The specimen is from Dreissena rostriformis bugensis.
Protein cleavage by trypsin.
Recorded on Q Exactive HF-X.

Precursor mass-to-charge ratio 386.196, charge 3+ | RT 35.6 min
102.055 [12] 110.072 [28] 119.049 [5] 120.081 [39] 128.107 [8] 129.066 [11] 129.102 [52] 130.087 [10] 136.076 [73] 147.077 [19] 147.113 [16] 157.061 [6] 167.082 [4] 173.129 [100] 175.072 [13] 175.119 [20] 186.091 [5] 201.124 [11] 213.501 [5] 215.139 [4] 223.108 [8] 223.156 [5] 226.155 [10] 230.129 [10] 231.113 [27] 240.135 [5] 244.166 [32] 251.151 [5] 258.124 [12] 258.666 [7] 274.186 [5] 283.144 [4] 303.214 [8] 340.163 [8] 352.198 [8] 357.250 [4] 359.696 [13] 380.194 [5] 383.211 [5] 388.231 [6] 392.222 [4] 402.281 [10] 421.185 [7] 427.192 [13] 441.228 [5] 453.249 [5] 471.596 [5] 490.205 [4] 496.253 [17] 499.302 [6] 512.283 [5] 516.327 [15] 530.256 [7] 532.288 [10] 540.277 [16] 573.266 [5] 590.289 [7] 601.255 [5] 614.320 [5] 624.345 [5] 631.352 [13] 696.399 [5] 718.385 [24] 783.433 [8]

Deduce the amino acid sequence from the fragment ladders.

In neutral form, the 3+ precursor at m/z 386.196 has a mass of 1155.566 Da.

Here is the y series, read from the C-terminus and starting from water plus a proton (19.018):
y1 147.113: +128.095 = K
y2 303.214: +156.101 = R
y3 402.281: +99.067 = V
y4 516.327: +114.046 = N
y5 631.352: +115.025 = D
y6 718.385: +87.033 = S
Mass difference, last y ion to MH+: 438.19 = an open gap

That gives [438.19 Da]SDNVRK; these steps do not settle the rest.

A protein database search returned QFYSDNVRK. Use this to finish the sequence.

QFY accounts for the 438.19 gap (calc. 438.190).
Its calculated mass is 1155.567 Da, and the precursor gives 1155.566.

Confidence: 99%
Peaks accounted for: 120.081 (immonium F) | 129.102 (y1-H2O) | 130.087 (y1-NH3) | 136.076 (immonium Y) | 147.113 (y1) | 240.135 (y6^3) | 258.124 (b2-H2O) | 258.666 (y4^2) | 303.214 (y2) | 359.696 (y6^2) | 380.194 (parent-H2O^3) | 402.281 (y3) | 421.185 (b3-H2O) | 441.228 (y7^2) | 499.302 (y4-NH3) | 516.327 (y4) | 614.320 (y5-NH3) | 631.352 (y5) | 718.385 (y6)